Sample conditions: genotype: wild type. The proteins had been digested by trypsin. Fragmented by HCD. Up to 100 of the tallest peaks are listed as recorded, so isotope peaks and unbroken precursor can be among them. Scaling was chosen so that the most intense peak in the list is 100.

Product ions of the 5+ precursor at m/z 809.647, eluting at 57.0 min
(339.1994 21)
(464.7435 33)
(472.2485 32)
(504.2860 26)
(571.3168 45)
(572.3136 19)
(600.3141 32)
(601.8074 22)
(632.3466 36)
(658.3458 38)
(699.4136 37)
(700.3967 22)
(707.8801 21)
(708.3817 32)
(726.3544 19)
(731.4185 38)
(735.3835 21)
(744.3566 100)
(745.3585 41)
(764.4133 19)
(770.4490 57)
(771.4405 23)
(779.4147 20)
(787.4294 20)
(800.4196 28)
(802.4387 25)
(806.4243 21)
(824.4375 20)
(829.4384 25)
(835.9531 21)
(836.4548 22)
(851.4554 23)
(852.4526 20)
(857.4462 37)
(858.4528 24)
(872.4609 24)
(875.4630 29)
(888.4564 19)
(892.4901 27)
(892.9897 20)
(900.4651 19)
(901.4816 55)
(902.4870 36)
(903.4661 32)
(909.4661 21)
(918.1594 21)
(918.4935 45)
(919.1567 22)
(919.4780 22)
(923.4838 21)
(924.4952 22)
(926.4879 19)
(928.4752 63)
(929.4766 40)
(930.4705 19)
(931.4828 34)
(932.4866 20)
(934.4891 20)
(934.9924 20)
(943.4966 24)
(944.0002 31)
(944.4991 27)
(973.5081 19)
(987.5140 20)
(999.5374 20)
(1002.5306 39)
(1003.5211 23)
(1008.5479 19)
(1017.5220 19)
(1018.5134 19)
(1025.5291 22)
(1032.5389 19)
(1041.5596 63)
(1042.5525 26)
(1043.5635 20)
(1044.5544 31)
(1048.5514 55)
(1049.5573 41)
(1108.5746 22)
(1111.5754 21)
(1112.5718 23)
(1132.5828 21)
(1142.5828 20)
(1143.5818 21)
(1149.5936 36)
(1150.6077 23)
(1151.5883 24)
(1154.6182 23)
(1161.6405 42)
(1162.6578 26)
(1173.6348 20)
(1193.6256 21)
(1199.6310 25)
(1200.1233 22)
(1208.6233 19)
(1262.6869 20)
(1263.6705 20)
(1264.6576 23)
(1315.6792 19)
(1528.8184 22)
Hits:
1. [Carbamidomethyl]-KAVLPAVC[Carbamidomethyl]FNRPFLIVIYHTSAQSILFMAKVNNPK (confidence 25%)
2. something else (confidence 75%)
Neutral mass: 4043.199 Da
Identified fragments: 339.1994 (b3-NH3), 472.2485 (y4), 571.3168 (y5), 699.4136 (y6), 770.4490 (y7), 779.4147 (b13++), 824.4375 (y15++), 835.9531 (b14++), 836.4548 (b14++ 13C), 892.4901 (b15++), 892.9897 (b15++ 13C), 901.4816 (y8), 902.4870 (y8 13C), 934.4891 (y17-H2O++), 934.9924 (y17-H2O++ 13C), 943.4966 (y17++), 944.0002 (y17++ 13C), 944.4991 (y17++ 13C2), 999.5374 (b26+++), 1048.5514 (y9), 1049.5573 (y9 13C), 1161.6405 (y10)